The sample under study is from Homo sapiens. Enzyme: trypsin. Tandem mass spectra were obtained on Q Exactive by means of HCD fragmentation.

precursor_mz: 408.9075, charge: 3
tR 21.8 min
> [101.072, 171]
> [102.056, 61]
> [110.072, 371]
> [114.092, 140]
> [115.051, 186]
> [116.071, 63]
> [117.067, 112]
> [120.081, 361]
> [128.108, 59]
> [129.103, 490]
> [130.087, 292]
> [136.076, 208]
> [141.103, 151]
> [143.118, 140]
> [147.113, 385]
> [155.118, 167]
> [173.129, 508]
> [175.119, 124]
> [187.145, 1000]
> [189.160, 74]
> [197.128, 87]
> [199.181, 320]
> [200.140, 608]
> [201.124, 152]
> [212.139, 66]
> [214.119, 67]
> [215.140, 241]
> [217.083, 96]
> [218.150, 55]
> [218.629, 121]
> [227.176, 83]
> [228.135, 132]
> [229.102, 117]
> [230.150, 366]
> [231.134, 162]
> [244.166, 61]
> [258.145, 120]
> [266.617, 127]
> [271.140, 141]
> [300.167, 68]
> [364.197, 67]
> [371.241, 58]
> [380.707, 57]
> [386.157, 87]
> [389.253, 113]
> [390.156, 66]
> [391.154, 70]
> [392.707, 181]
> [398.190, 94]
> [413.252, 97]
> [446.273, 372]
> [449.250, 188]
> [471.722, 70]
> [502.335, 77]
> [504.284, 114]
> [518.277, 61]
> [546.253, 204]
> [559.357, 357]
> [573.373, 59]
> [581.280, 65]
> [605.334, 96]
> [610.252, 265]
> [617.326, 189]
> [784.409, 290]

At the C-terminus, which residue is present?
Lysine [K].

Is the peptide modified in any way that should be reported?
Yep: a diglycine remnant of ubiquitin on K9.

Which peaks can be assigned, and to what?
y1 +K 147.113 | y3 +K[GG]G 446.273 | y6^2+ +SGH 364.197 | y7 +G 784.409 | y7^2+ 392.707 | y8^2+ +L 449.250 | b2 +TI 215.140 | y1-H2O 129.103 | y1-NH3 130.087 | b2-H2O 197.128 | a2 187.145 | int(LGS) 258.145 | immonium H 110.072

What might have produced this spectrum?
TIILGSGHK[GG]GK (highly likely)

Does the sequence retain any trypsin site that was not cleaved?
None were missed.

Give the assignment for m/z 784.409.
m/z 784.409, ion y7, the last 7 residues (GSGHKGK), charge 1+.